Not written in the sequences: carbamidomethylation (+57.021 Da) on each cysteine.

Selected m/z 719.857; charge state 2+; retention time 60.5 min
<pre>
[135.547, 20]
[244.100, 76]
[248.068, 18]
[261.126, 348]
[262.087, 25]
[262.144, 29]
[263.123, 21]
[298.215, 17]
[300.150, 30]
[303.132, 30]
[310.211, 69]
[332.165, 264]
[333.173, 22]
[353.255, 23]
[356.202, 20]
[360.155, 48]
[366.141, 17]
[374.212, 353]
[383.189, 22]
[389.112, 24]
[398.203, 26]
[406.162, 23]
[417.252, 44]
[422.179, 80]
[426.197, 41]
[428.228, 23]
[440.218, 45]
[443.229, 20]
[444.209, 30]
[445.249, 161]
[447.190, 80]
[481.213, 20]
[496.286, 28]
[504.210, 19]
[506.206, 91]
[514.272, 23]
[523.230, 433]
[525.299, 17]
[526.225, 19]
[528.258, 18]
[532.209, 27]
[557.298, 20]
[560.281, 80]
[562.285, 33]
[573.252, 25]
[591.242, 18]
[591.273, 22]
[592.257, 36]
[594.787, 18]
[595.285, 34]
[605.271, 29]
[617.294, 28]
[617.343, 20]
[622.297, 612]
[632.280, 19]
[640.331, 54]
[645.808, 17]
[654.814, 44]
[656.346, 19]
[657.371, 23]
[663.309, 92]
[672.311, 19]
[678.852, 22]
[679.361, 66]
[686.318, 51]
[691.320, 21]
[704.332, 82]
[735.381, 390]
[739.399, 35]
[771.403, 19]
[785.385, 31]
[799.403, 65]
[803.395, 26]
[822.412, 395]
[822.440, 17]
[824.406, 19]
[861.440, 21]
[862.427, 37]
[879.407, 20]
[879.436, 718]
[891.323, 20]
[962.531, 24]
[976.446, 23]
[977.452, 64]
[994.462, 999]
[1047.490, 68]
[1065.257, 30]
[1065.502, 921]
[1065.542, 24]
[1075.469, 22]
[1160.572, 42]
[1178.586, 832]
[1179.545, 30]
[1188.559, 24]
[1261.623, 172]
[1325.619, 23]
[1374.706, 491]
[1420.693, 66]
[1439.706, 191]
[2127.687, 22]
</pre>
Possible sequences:
#1 IM[Oxidation]LADGSIVTCSR	0.99
PTMs: oxidation on M2
Chemical formula: C58H103N17O21S2
Calculated mass: 1437.6956 Da
Explained intensity: 76%
Bond coverage: 10 of 12
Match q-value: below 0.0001
Observed mass: 1437.699 Da
Residues whose order the peaks leave open: C11-R13
What each peak is: y3 = 422.179; y4 = 523.230; y5 = 622.297; y6 = 735.381; y7 = 822.412; y8 = 879.436; y8^2 = 440.218; y9 = 994.462; y10 = 1065.502; y11 = 1178.586; y12 = 1325.619; y12^2 = 663.309; b2 = 261.126; b3 = 374.212; b4 = 445.249; b5 = 560.281; b6 = 617.294; b7 = 704.332; y4-17 = 506.206; y5-17 = 605.271; y9-18 = 976.446; y10-18 = 1047.490; y11-18 = 1160.572; y12-64 = 1261.623; b3-64 = 310.211; b3-18 = 356.202; b7-64 = 640.331; b7-18 = 686.318; b8-18 = 799.403; a4 = 417.252; internal CS = 248.068; internal TC = 262.087; internal M[Oxidation]LA = 332.165; internal M[Oxidation]LAD = 447.190

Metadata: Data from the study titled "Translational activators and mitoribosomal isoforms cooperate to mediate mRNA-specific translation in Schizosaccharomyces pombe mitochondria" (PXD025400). Species sampled: Schizosaccharomyces pombe 927. Protein cleavage by trypsin. Mass spectrometer used: timsTOF Pro.